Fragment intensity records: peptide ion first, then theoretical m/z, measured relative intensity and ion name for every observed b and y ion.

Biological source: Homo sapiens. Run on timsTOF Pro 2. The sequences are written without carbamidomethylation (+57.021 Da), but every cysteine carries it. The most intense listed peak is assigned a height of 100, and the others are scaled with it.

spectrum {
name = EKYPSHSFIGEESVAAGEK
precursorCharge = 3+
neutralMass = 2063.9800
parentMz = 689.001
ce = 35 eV
#	Mass	abundance %	Ion
1	258.145	45	b2
2	404.214	65	y4
3	415.196	68	b7^2
4	421.208	38	b3
5	460.222	74	y9^2
6	475.251	33	y5
7	488.730	50	b8^2
8	488.733	38	y10^2
9	545.272	100	b9^2
10	545.275	91	y11^2
11	573.783	30	b10^2
12	574.320	50	y6
13	605.293	49	b5
14	638.304	52	b11^2
15	661.352	5	y7
16	702.825	35	b12^2
17	730.854	49	y14^2
18	742.352	60	b6
19	746.341	34	b13^2
20	774.370	41	y15^2
21	790.394	37	y8
22	822.897	72	y16^2
23	829.384	25	b7
24	895.423	53	b17^2
25	904.429	48	y17^2
26	919.437	34	y9
27	976.452	63	b8
28	976.458	78	y10
29	1089.536	52	b9
30	1089.542	49	y11
31	1236.611	41	y12
32	1323.643	6	y13
33	1404.643	26	b12
}

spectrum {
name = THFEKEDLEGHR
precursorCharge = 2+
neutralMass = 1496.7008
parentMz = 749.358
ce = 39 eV
#	Mass	abundance %	Ion
1	239.114	88	b2
2	369.199	46	y3
3	386.182	59	b3
4	498.242	63	y4
5	515.225	59	b4
6	611.326	33	y5
7	643.320	33	b5
8	726.353	100	y6
9	772.362	60	b6
10	855.396	39	y7
11	887.389	31	b7
12	983.490	53	y8
13	1000.473	31	b8
14	1112.533	99	y9
15	1129.516	50	b9
16	1259.601	52	y10
17	1323.596	9	b11
}

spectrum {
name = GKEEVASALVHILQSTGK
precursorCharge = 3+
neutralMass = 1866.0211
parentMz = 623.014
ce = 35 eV
#	Mass	abundance %	Ion
1	204.134	16	y2
2	442.253	64	y8^2
3	443.237	56	b9^2
4	444.209	79	b4
5	491.788	22	y9^2
6	520.273	53	y5
7	543.277	47	b5
8	561.301	29	b11^2
9	614.314	47	b6
10	627.364	35	y12^2
11	633.357	32	y6
12	662.883	100	y13^2
13	674.385	47	b13^2
14	701.346	39	b7
15	712.417	77	y14^2
16	746.441	58	y7
17	772.384	39	b8
18	776.938	90	y15^2
19	832.454	69	b16^2
20	841.460	43	y16^2
21	883.500	69	y8
22	885.468	50	b9
23	982.568	19	y9
24	984.536	31	b10
25	1095.652	15	y10
}

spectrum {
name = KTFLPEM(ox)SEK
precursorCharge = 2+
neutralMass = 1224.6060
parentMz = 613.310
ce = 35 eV
#	Mass	abundance %	Ion
1	230.150	47	b2
2	377.218	55	b3
3	490.302	55	b4
4	510.223	64	y4
5	639.265	100	y5
6	716.398	39	b6
7	736.318	87	y6
8	849.402	32	y7
9	950.465	56	b8
10	996.471	52	y8
11	1079.508	49	b9
12	1097.518	86	y9
}

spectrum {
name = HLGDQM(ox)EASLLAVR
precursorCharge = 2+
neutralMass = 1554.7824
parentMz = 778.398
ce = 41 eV
#	Mass	abundance %	Ion
1	251.150	78	b2
2	308.172	51	b3
3	423.199	87	b4
4	458.309	74	y4
5	551.257	44	b5
6	571.393	100	y5
7	658.425	54	y6
8	698.293	44	b6
9	729.462	84	y7
10	827.335	55	b7
11	858.504	54	y8
12	1098.488	46	b10
13	1133.598	57	y10
14	1282.610	16	b12
15	1305.647	21	y12
16	1381.678	54	b13
}

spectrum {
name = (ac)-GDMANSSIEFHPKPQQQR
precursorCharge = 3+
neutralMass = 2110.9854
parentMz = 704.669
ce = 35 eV
#	Mass	abundance %	Ion
1	346.107	53	b3
2	417.144	75	b4
3	531.187	31	b5
4	583.315	69	y9^2
5	618.219	34	b6
6	647.836	39	y10^2
7	656.347	55	y5
8	704.378	39	y11^2
9	747.894	90	y12^2
10	791.410	31	y13^2
11	848.432	100	y14^2
12	881.495	76	y7
13	883.950	74	y15^2
14	1018.554	27	y8
15	1165.623	19	y9
16	1231.505	31	b11
17	1294.665	16	y10
}

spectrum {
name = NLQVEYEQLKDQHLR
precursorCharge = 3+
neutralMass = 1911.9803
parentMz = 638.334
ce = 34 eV
#	Mass	abundance %	Ion
1	356.193	33	b3
2	425.262	50	y3
3	519.296	53	y8^2
4	553.320	53	y4
5	583.817	55	y9^2
6	584.304	77	b5
7	623.327	21	b10^2
8	665.349	53	y10^2
9	668.347	45	y5
10	729.870	71	y11^2
11	779.405	100	y12^2
12	796.442	35	y6
13	843.434	96	y13^2
14	909.526	53	y7
15	1037.585	21	y8
}